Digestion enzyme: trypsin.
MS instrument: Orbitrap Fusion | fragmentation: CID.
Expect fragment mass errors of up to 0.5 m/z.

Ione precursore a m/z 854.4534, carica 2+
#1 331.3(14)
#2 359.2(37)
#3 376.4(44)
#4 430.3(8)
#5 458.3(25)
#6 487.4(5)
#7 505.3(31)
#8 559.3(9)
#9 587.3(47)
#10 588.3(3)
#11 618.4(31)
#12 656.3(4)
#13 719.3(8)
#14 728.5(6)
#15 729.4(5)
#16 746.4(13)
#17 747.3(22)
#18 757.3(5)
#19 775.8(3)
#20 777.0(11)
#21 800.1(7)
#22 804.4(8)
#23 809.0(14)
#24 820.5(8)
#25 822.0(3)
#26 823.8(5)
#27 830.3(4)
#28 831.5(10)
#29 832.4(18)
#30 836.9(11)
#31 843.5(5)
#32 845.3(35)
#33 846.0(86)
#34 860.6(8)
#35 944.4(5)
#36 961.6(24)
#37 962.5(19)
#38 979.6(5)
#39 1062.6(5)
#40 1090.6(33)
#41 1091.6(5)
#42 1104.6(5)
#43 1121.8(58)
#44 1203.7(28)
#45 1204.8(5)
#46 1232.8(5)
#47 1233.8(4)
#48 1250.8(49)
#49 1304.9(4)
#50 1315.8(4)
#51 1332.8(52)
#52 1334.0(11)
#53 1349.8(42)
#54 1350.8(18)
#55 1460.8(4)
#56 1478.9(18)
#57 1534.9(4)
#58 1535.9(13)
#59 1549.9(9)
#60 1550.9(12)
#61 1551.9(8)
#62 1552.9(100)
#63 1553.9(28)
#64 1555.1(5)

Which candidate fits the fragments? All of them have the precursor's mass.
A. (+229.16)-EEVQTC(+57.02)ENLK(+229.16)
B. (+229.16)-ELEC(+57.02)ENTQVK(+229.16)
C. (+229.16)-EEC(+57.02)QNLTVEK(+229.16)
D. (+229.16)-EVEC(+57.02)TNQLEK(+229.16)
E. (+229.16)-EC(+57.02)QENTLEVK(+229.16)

D
The number of matched b and y ions is 6 for A, 6 for B, 7 for C, 18 for D and 6 for E.

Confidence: almost certain
Annotation:
331.3: a1
359.2: b1
376.4: y1
430.3: a2
458.3: b2
487.4: y2-H2O
505.3: y2
559.3: a3
587.3: b3
588.3: b3 13C
618.4: y3
719.3: a4
728.5: y4-H2O
746.4: y4
747.3: b4
820.5: a5
830.3: b5-H2O
843.5: y5-NH3
845.3: p-H2O++
860.6: y5
944.4: b6-H2O
961.6: y6
1062.6: a7
1090.6: b7
1091.6: b7 13C
1104.6: y7-NH3
1121.8: y7
1203.7: b8
1204.8: b8 13C
1232.8: y8-H2O
1250.8: y8
1304.9: a9
1315.8: b9-NH3
1332.8: b9
1334.0: b9 13C
1349.8: y9
1350.8: y9 13C